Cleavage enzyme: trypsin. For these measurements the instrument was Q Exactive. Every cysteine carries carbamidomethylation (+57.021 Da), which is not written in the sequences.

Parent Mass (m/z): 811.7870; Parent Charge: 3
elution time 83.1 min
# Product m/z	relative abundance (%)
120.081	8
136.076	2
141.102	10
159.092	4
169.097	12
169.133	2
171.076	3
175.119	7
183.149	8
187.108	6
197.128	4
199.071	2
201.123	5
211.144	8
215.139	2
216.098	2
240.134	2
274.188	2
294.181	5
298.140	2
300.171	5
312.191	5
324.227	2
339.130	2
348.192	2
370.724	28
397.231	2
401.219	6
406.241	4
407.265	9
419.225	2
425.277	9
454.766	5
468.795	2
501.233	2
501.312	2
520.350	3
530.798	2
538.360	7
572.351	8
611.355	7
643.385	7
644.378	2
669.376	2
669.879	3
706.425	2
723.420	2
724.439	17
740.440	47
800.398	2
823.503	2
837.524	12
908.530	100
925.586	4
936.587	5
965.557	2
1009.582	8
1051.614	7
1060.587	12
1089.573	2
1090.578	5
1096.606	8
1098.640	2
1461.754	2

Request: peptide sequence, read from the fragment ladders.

With m/z 811.7870 and charge 3+, the precursor has a neutral mass of 2432.339 Da.

From the C-terminus, the y series, with water plus one proton (19.018) as its origin:
y1 175.119: +156.101 = R
y2 274.188: +99.069 = V
y4 501.312: +227.124 = a gap (could be A + R, or L/I + N, or Q + V, in either order)
y5 572.351: +71.039 = A
y6 643.385: +71.034 = A
y7 740.440: +97.055 = P
y9 908.530: +168.090 = a gap (could be A + P, in either order)
y10 1009.582: +101.052 = T
y11 1096.606: +87.024 = S
The gap from the last y ion to the whole peptide (MH+) is 1336.74, which corresponds to residues not identified by this step

We read the b series from the N-terminus, starting from a proton (1.007):
b2 211.144: +210.137 = a gap (could be L/I + P, in either order)
b3 324.227: +113.083 = L/I
b4 425.277: +101.050 = T
b5 538.360: +113.083 = L/I
b6 724.439: +186.079 = W
b7 837.524: +113.085 = L/I
b8 936.587: +99.063 = V
b9 1051.614: +115.027 = D

Between the cleavages of b 1051.614 and y 1096.606, by the precursor mass: 286.13 = residues not identified by this step

Reading, N- to C-terminus: [gap 210.137]LTLWLVD[gap 286.13]ST[gap 168.090]PAA[gap 227.124]VR (unresolved stretches are given as masses). Mass does not tell L from I, so L stands for either.

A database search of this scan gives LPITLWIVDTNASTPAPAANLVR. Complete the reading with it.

210.137 = LP (calculated 210.137)
286.13 = TNA (calculated 286.128)
168.090 = PA (calculated 168.090)
227.124 = NL (calculated 227.127)
Its calculated mass is 2432.343 Da, and the precursor gives 2432.339.

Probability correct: 99%
Fragment matches: 141.102: PA-CO internal | 159.092: imm W | 169.097: PA internal | 175.119: y1 | 183.149: a2 | 197.128: IT-H2O internal | 211.144: b2 | 215.139: IT internal | 216.098: TN internal | 240.134: APA internal | 274.188: y2 | 294.181: PIT-H2O internal | 300.171: LW internal | 312.191: PIT internal | 324.227: b3 | 370.724: y7++ | 401.219: TLW internal | 406.241: y8++ | 407.265: b4-H2O | 425.277: b4 | 454.766: y9++ | 501.312: y4 | 520.350: b5-H2O | 538.360: b5 | 572.351: y5 | 611.355: PITLW internal | 643.385: y6 | 644.378: y6 isotope | 706.425: b6-H2O | 723.420: y7-NH3 | 724.439: b6 | 740.440: y7 | 837.524: b7 | 908.530: y9 | 936.587: b8 | 1009.582: y10 | 1051.614: b9 | 1096.606: y11